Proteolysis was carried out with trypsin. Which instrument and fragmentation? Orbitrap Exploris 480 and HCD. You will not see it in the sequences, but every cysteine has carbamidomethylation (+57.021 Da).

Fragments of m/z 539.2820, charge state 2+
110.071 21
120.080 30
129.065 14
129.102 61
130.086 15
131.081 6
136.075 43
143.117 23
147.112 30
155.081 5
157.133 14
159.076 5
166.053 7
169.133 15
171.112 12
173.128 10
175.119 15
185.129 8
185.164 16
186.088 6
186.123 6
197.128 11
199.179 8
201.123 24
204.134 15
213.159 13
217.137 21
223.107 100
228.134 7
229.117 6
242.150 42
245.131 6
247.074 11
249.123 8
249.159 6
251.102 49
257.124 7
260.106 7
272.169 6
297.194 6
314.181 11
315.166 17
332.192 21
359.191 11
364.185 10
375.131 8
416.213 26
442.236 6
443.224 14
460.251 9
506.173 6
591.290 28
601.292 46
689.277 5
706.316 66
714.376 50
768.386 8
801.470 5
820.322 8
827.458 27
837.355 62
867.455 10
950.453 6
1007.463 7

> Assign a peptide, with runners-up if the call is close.
SYILGQGPDK (99%)

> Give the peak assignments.
129.102: y1-H2O, 130.086: y1-NH3, 136.075: imm(Y), 147.112: y1, 223.107: a2, 251.102: b2, 359.191: y3, 364.185: b3, 416.213: y4, 601.292: y6, 714.376: y7, 827.458: y8
Another precursor seems to contribute: AGLMDMQQGK, 2+, precursor 539.75. Ions: 129.065: b2, 204.134: y2, 242.150: b3, 332.192: y3, 460.251: y4, 591.290: y5, 706.316: y6, 837.355: y7, 1007.463: y9